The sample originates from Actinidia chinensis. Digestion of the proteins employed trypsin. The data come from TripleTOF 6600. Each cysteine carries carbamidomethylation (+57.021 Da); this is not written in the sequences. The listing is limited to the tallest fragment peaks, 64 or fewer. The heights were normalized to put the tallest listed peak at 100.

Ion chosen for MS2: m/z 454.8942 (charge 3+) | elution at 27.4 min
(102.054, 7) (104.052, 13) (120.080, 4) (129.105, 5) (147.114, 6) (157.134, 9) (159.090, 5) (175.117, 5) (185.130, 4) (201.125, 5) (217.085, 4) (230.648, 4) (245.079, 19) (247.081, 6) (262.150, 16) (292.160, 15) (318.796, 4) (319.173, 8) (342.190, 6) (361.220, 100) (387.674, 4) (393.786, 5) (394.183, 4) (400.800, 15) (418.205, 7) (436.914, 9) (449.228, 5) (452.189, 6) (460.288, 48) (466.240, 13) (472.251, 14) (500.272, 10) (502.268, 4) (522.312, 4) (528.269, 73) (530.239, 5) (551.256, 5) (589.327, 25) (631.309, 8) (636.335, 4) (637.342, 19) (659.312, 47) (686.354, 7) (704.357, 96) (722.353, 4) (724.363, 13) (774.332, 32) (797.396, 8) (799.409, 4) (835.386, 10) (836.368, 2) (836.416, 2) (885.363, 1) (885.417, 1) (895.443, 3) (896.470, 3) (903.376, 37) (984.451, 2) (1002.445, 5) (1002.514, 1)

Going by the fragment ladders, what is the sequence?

For precursor m/z 454.8942 and charge 3+: neutral mass 1361.661 Da.

Here is the y series, read from the C-terminus and starting from water plus a proton (19.018):
y1 175.117: +156.099 = R
y2 262.150: +87.033 = S
y3 361.220: +99.070 = V
y4 460.288: +99.068 = V
y5 589.327: +129.039 = E
y6 704.357: +115.030 = D
y7 835.386: +131.029 = M
Gap between the last y ion and the whole peptide (MH+): 527.28 = an unassigned stretch

b ladder, read from the N-terminal end, beginning with a proton (1.007):
b? 342.190: +341.183 = an unassigned stretch
b? 528.269: +186.079 = W
b? 659.312: +131.043 = M
b? 774.332: +115.020 = D
b? 903.376: +129.044 = E
b? 1002.445: +99.069 = V
Spacing between the final b ion and MH+ minus water: 342.21 = an unassigned stretch

Putting the steps together: [gap 341.183]WMDEVVSR. This is not a full sequence.

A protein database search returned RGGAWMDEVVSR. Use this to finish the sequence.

The gap of 341.183 is RGGA, calculated 341.181.
Whole peptide: calculated 1361.651 Da, measured 1361.661.

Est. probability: 90%
Peak annotations: 361.220 y3, 704.357 y6, 528.269 b5, 460.288 y4, 659.312 b6, 903.376 b8, 774.332 b7, 589.327 y5, 262.150 y2, 104.052 immonium M, 835.386 y7, 500.272 a5, 631.309 a6, 686.354 y6-H2O, 102.054 immonium E, 418.205 y7(2+), 342.190 b4, 452.189 b8(2+), 551.256 b10(2+), 159.090 immonium W, 175.117 y1, 1002.445 b9, 230.648 y4(2+), 387.674 b7(2+), 984.451 b9-H2O, 885.363 b8-H2O